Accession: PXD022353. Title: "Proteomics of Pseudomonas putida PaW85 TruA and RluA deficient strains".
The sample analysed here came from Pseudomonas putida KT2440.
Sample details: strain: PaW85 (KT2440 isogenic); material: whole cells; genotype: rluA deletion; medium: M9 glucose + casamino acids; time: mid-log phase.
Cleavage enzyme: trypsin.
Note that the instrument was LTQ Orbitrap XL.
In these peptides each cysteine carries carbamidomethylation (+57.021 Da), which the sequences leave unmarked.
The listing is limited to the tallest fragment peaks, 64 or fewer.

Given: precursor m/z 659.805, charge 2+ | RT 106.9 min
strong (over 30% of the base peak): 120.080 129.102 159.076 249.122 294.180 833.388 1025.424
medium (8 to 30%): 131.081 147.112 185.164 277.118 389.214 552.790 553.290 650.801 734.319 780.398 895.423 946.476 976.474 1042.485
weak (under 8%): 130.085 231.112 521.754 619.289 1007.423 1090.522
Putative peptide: EFFDSQRDFK [99%]
PTMs: none
Formula: C60H83N15O19
Calculated monoisotopic mass: 1317.5990 Da
Backbone bonds with an ion: 5 of 9
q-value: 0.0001
From protein: Outer membrane porin F (oprF, Q88L46)
Position in protein: 39-48
Neutral mass: 1317.595 Da
Residues whose order the peaks leave open: E1-F2, S5-D8
Identified fragments: y1 (147.112), y2 (294.180), y6 (780.398), y7 (895.423), y8 (1042.485), y8^2 (521.754), b2 (277.118), b8 (1025.424), y1-H2O (129.102), y1-NH3 (130.085), b8-H2O (1007.423), a2 (249.122), p-H2O^2 (650.801), immonium F (120.080)